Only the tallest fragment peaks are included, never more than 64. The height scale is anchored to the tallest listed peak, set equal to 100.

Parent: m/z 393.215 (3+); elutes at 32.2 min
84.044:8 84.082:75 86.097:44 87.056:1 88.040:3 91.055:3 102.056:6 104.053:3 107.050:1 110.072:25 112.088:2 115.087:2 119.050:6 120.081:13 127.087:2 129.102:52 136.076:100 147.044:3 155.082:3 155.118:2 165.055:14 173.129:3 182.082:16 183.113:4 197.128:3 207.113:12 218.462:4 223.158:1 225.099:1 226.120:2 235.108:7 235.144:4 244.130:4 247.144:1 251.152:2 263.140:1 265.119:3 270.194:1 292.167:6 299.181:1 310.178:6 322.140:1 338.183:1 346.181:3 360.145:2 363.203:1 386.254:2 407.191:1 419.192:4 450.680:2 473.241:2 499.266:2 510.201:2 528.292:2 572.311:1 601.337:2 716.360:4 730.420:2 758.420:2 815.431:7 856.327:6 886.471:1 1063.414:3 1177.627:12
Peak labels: 182.082 y1; 310.178 y2; 473.241 y3; 601.337 y4; 716.360 y5; 815.431 y6; 363.203 b3; 292.167 y2-H2O; 183.113 b2-NH3; 346.181 b3-NH3; 1177.627 precursor; 407.191 internal DKY; 84.082 imm K-NH3; 88.040 imm D; 136.076 imm Y
Sequence: KAYVDKYKY (confident)
Modified residues: none | Chemical formula: C57H84N12O15 | Theoretical neutral mass: 1176.6179 Da | Intensity explained: 47% | Bond coverage: 6 of 8 | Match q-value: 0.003 | Source protein: Protein SCAF11 (SCAF11, Q99590) | Protein's organism: Homo sapiens | Measured neutral mass: 1176.623 Da

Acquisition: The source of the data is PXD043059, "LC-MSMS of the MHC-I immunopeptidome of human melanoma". The sample material stems from Homo sapiens. No protease step here; the peptides were measured undigested. The mass spectrometer used for acquisition was orbitrap.